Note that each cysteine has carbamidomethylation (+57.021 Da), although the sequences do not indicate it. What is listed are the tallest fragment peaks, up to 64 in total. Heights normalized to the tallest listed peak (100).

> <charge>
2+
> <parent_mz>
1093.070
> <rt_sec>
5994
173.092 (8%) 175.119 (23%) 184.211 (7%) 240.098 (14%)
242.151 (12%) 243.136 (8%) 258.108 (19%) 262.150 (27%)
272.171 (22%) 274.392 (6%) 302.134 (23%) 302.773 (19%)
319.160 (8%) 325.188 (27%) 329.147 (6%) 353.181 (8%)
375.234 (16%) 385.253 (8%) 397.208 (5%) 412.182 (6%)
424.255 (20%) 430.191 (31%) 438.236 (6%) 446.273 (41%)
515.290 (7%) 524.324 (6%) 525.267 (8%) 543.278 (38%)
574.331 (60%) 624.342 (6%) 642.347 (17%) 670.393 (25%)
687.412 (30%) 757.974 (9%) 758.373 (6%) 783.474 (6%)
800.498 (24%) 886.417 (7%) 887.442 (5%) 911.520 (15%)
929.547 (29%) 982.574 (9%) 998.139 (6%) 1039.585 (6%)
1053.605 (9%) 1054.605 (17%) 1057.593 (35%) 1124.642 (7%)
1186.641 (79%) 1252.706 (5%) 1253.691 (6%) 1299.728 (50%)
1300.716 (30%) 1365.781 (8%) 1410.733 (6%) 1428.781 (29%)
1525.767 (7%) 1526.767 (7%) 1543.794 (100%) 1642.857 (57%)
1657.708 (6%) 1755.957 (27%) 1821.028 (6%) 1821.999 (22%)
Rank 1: TAEQLVDEIEQELIQALSR
Probability: 99%
Mods: none | Molecular formula: C93H157N25O35 | Theoretical neutral mass: 2184.1274 Da | Share of listed intensity explained: 75% | Bonds covered: 17 of 18 | Observed mass: 2184.125 Da
What each peak is: 1543.794 (y13); 1186.641 (y10); 574.331 (y5); 1642.857 (y14); 1299.728 (y11); 446.273 (y4); 543.278 (b5); 1057.593 (y9); 430.191 (b4); 687.412 (y6); 929.547 (y8); 1428.781 (y12); 1755.957 (y15); 262.150 (y2); 670.393 (y6-NH3); 800.498 (y7); 302.134 (b3); 175.119 (y1); 258.108 (internal EQ); 642.347 (b6); 375.234 (y3); 911.520 (y8-H2O); 240.098 (internal EQ-H2O); 242.151 (internal QL); 525.267 (b5-H2O); 173.092 (b2); 243.136 (internal EI); 1526.767 (y13-NH3); 886.417 (b8); 1525.767 (y13-H2O); 783.474 (y7-NH3); 1039.585 (y9-H2O); 412.182 (b4-H2O); 329.147 (internal AEQ); 624.342 (b6-H2O)

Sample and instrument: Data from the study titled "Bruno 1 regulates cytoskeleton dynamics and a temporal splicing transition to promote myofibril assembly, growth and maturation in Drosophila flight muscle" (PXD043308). The sample analysed here came from Drosophila melanogaster. The sample: material: flight muscle. Protease used: trypsin. Fragmentation was carried out by HCD, with Q Exactive HF as the instrument.